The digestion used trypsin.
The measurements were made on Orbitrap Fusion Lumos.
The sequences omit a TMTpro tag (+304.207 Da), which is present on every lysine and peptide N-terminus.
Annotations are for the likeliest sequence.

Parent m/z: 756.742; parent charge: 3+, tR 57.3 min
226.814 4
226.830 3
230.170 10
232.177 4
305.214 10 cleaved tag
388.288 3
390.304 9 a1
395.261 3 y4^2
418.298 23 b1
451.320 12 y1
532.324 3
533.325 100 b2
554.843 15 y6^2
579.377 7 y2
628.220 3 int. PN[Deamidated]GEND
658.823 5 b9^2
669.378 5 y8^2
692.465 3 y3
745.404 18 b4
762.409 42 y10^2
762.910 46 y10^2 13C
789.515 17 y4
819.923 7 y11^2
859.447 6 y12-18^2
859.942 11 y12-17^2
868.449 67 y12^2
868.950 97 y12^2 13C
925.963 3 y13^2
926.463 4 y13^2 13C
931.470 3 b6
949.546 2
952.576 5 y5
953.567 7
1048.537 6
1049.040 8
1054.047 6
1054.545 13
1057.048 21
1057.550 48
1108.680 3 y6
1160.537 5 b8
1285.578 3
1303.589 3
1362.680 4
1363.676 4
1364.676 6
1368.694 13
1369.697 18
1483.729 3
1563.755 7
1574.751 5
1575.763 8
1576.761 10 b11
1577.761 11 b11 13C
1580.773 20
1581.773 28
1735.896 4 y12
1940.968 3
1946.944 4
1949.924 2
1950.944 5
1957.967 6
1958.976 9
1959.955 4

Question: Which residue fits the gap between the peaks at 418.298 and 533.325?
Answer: The two peaks differ by 115.027; this matches aspartate (D), residue mass 115.027.

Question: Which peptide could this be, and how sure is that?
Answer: IDPN[Deamidated]GENDRYPLQK
Reliability: 99%
Also possible: none

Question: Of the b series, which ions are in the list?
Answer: b1, b2, b4, b6, b8, b9 and b11.